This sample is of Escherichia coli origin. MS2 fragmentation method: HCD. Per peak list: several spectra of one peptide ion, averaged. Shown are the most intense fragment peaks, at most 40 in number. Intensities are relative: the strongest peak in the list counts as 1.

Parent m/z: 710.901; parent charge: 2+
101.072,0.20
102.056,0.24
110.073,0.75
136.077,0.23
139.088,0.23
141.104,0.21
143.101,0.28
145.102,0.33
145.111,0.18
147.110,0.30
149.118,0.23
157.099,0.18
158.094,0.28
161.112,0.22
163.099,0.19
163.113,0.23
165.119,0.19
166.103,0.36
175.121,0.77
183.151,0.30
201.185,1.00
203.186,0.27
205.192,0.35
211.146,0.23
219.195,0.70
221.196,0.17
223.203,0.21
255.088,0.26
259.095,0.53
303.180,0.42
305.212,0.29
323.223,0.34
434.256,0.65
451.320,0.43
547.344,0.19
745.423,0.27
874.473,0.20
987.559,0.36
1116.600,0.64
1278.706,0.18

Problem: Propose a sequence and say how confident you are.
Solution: [+304.2054]-EIESIIEAGR (secure)

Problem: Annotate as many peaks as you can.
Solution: 175.121 is y1+, 303.180 is y3+, 745.423 is y7+, 874.473 is y8+, 987.559 is y9+, 434.256 is b1+, 547.344 is b2+, 158.094 is y1-NH3+, 102.056 is immonium E, 305.212 is cleaved tag

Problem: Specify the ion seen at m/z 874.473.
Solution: The m/z 874.473 peak is y8+, meaning the last 8 residues (ESIIEAGR), charge 1+.

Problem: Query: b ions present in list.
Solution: b1 and b2.

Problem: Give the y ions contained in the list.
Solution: y1, y3, y7, y8 and y9.